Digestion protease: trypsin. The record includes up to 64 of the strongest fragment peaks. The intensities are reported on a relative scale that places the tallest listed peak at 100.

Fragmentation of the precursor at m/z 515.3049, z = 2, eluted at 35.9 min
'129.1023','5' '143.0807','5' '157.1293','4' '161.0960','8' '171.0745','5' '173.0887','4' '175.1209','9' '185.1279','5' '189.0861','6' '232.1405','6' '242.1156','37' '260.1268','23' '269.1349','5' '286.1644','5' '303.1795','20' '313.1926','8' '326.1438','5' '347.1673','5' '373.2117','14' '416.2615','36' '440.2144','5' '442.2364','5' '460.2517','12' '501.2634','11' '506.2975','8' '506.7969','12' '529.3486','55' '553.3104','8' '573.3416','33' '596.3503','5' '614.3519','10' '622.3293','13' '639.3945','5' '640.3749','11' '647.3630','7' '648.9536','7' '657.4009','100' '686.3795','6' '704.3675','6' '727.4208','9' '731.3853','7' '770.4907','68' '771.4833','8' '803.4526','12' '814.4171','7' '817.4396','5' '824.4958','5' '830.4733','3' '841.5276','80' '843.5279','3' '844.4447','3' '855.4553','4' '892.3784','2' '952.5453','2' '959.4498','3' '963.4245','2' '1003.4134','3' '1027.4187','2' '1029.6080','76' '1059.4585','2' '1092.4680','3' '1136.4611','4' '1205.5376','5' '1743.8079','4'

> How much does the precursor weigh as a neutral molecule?
The expression (m/z − 1.00728) × 2 evaluates to 1028.595 Da.

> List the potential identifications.
1. STALQLIQR (confident, 99%)

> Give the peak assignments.
657.4009 is y5, 841.5276 is y7, 1029.6080 is p, 770.4907 is y6, 529.3486 is y4, 242.1156 is b3-H2O, 416.2615 is y3, 260.1268 is b3, 303.1795 is y2, 373.2117 is b4, 506.7969 is p-NH3^2, 501.2634 is b5, 640.3749 is y5-NH3, 614.3519 is b6, 727.4208 is b7, 175.1209 is y1, 506.2975 is p-H2O^2, 189.0861 is b2, 824.4958 is y7-NH3, 171.0745 is b2-H2O, 596.3503 is b6-H2O, 185.1279 is AL internal

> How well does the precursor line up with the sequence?
theoretical_mz=515.3062; error=-2.5 ppm.

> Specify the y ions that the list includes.
y1, y2, y3, y4, y5, y6 and y7.

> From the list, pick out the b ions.
b2, b3, b4, b5, b6 and b7.